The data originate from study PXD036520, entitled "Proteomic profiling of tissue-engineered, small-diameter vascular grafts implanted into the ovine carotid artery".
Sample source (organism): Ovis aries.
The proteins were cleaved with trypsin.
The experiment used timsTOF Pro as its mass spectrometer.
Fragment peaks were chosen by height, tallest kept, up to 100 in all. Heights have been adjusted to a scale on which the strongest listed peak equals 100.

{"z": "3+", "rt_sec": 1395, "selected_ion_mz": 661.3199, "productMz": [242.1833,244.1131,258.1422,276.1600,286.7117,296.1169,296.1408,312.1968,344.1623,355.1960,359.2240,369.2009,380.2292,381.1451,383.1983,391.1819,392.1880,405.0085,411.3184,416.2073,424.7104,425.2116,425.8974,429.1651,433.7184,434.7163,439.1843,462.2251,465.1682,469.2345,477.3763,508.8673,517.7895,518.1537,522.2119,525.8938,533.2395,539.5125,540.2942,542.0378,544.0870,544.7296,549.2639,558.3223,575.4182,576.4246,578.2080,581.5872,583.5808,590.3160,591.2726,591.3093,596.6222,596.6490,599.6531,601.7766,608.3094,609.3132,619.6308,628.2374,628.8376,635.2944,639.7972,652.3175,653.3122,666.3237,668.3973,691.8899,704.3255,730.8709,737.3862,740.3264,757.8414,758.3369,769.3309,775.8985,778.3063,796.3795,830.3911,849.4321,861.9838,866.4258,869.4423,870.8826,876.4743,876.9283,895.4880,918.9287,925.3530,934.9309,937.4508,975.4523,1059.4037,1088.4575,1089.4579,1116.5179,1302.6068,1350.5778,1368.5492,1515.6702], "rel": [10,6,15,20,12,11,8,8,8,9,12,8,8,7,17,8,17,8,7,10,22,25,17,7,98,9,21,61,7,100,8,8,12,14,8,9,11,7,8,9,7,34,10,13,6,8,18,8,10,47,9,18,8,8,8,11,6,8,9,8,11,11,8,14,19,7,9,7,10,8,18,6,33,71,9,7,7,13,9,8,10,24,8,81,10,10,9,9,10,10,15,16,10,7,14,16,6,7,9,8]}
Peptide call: LKPEPDTLC[+47.9847]AEFKADEK [probable]
Mods: trioxidation on C9; Elemental formula: C85H136N20O32S; Mass error: +1.4 ppm; Neutral mass: 1980.938 Da
Explained peaks:
242.1833  b2
258.1422  y2-H2O
276.1600  y2
355.1960  int KPE
369.2009  y6 2+
391.1819  y3
424.7104  y7-H2O 2+
433.7184  y7 2+
439.1843  int PEPD
462.2251  y4
465.1682  int LC[+47.9847]AE
469.2345  y8 2+
544.7296  y9 2+
590.3160  y5
653.3122  int PEPDTL
737.3862  y6
757.8414  y13 2+
796.3795  b14 2+
866.4258  y7
870.8826  y15 2+
876.4743  b8-H2O
934.9309  y16 2+
937.4508  y8
1088.4575  y9
1116.5179  b10
1302.6068  y11